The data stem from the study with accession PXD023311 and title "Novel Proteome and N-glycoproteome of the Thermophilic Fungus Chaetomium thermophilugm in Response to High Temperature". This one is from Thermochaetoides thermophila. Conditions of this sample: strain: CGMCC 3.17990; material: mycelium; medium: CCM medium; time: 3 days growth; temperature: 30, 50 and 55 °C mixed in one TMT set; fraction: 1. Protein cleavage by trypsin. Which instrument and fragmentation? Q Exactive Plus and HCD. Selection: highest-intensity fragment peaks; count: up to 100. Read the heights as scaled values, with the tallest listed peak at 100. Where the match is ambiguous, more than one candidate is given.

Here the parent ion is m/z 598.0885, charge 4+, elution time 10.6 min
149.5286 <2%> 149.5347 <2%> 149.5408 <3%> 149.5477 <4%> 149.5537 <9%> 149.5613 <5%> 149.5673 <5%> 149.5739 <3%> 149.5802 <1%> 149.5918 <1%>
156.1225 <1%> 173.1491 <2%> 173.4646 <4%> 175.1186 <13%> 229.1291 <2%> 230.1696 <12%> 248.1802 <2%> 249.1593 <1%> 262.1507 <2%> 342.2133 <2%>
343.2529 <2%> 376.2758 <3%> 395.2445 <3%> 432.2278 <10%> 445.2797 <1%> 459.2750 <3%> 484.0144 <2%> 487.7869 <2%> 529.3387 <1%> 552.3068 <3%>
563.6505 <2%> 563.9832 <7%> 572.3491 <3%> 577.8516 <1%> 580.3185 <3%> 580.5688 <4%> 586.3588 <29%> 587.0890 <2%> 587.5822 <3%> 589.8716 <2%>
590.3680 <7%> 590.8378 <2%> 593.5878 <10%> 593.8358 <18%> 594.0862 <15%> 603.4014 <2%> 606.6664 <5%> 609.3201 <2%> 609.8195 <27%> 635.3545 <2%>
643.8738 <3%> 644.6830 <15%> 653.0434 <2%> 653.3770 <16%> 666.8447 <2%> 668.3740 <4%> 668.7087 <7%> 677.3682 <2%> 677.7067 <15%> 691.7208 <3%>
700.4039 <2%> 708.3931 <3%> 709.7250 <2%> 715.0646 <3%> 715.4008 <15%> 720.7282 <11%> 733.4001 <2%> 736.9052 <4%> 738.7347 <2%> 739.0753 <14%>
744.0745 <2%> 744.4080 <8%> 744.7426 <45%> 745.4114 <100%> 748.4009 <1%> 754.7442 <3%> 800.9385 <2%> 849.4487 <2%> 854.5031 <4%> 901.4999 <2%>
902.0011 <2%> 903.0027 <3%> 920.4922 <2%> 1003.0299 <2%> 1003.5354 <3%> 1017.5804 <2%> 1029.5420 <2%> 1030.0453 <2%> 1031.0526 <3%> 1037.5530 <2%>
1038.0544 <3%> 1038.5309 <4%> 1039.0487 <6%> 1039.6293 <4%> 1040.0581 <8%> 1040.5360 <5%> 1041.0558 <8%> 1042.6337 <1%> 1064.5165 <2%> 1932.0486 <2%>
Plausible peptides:
  [+229.1629]-SDK[+229.1629]QGEDNK[+229.1629]QNVLAR [near certain, 99%]
Modified residues: a TMT 6/10/11-plex tag on the N-terminus, a TMT 6/10/11-plex tag on K3 and a TMT 6/10/11-plex tag on K9; Error: -3.4 ppm; Explained intensity: 43%; Bond coverage: 14 of 14; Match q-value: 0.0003; Taxon: Chaetomium thermophilum; Observed mass: 2388.325 Da; Stretches of unproven order: none
Annotated peaks: y1 = 175.1186 | y2-NH3 = 229.1291 | intact tag = 230.1696 | y3-NH3 = 342.2133 | b3++ = 395.2445 | b2 = 432.2278 | b4++ = 459.2750 | b5++ = 487.7869 | y7++ = 529.3387 | b6++ = 552.3068 | b9+++ = 563.9832 | y5 = 572.3491 | y8-NH3++ = 577.8516 | y8++ = 586.3588 | p-H2O++++ = 593.5878 | p-NH3++++ = 593.8358 | p-NH3++++ isotope = 594.0862 | b10+++ = 606.6664 | b7++ = 609.8195 | y9-NH3++ = 635.3545 | y9++ = 643.8738 | b11+++ = 644.6830 | y13+++ = 653.3770 | b8++ = 666.8447 | b12+++ = 677.7067 | y14+++ = 691.7208 | y6 = 700.4039 | y10++ = 708.3931 | b13+++ = 715.4008 | y11++ = 736.9052 | b14+++ = 739.0753 | y12++ = 800.9385 | b11 = 1932.0486